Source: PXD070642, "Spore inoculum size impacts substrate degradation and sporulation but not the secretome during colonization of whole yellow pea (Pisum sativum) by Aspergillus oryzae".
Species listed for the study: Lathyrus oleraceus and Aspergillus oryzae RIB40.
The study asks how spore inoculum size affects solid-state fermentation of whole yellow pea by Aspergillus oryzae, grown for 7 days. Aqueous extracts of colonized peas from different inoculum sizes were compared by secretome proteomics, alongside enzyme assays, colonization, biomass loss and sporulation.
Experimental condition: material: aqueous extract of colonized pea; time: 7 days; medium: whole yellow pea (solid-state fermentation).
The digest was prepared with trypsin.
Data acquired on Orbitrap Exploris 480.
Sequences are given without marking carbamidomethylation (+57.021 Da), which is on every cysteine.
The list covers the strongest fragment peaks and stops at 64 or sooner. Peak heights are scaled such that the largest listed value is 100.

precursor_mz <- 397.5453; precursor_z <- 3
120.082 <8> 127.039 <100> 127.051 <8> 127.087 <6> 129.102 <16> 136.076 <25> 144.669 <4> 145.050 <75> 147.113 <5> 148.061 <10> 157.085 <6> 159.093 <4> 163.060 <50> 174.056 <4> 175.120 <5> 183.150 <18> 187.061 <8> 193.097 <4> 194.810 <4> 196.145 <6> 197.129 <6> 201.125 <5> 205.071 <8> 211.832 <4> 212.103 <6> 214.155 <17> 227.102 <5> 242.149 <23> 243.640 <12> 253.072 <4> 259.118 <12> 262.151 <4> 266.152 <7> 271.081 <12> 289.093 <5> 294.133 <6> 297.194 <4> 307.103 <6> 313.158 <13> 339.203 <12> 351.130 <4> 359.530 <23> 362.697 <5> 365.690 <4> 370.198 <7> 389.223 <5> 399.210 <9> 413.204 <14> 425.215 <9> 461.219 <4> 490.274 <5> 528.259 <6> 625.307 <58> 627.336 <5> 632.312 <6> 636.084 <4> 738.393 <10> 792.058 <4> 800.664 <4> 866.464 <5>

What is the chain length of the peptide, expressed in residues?
Its length is 11 residues.

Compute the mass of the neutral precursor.
1189.614 Da, calculated as (m/z − 1.00728) × 3.

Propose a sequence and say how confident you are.
- GGPLQIPEHSR (99%)

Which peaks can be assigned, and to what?
625.307: y5, 313.158: y5^2, 738.393: y6, 425.215: y7-NH3^2, 399.210: y3, 528.259: y4, 212.103: b3, 490.274: y8^2, 175.120: y1, 866.464: y7, 262.151: y2

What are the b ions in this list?
b3.

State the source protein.
glycerophosphodiester phosphodiesterase (AO090001000113, Q2UP49, Aspergillus oryzae), residues 76 to 86.

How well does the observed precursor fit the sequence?
Using the theoretical m/z of 397.5474, one obtains an error of -5.3 ppm.

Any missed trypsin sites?
No missed sites.